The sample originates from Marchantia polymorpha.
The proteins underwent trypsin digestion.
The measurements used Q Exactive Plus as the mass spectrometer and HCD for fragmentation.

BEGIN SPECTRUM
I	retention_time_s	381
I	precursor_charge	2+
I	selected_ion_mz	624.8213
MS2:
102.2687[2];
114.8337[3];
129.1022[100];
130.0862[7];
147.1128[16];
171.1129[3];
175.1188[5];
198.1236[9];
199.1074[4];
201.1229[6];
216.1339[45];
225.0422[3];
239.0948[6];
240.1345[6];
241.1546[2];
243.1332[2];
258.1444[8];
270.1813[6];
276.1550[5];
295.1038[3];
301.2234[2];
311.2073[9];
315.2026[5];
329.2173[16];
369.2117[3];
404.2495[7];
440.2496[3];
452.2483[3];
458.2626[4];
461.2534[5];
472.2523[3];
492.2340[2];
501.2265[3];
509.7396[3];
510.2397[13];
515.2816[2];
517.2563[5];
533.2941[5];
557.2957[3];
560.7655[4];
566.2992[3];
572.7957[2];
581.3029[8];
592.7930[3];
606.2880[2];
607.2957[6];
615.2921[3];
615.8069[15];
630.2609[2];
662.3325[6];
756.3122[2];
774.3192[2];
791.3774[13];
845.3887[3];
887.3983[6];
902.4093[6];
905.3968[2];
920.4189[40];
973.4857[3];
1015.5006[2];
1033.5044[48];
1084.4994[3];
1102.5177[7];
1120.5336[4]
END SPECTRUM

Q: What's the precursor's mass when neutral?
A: 1247.628 Da, which is the difference m/z − 1.00728 multiplied by 2.

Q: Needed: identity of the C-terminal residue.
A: Lysine (K)

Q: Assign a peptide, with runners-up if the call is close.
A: SKIEEEEKEK [0.99]

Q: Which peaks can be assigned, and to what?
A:
| m/z | ion |
|---|---|
| 129.1022 | y1-H2O |
| 130.0862 | y1-NH3 |
| 147.1128 | y1 |
| 198.1236 | b2-H2O |
| 199.1074 | b2-NH3 |
| 216.1339 | b2 |
| 243.1332 | internal IE |
| 258.1444 | y2-H2O |
| 276.1550 | y2 |
| 301.2234 | a3 |
| 311.2073 | b3-H2O |
| 329.2173 | b3 |
| 404.2495 | y3 |
| 440.2496 | b4-H2O |
| 458.2626 | b4 |
| 515.2816 | y4-H2O |
| 517.2563 | y8(2+) |
| 533.2941 | y4 |
| 572.7957 | y9-NH3(2+) |
| 581.3029 | y9(2+) |
| 662.3325 | y5 |
| 791.3774 | y6 |
| 845.3887 | b7 |
| 902.4093 | y7-H2O |
| 920.4189 | y7 |
| 973.4857 | b8 |
| 1015.5006 | y8-H2O |
| 1033.5044 | y8 |
| 1102.5177 | b9 |

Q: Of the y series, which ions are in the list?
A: y1, y2, y3, y4, y5, y6, y7, y8 and y9.

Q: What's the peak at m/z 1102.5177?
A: m/z 1102.5177 is due to b9, that is, the first 9 residues (SKIEEEEKE), charge 1+.

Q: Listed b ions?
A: b2, b3, b4, b7, b8 and b9.

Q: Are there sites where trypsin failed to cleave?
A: Yes, 2: after K2 and K8.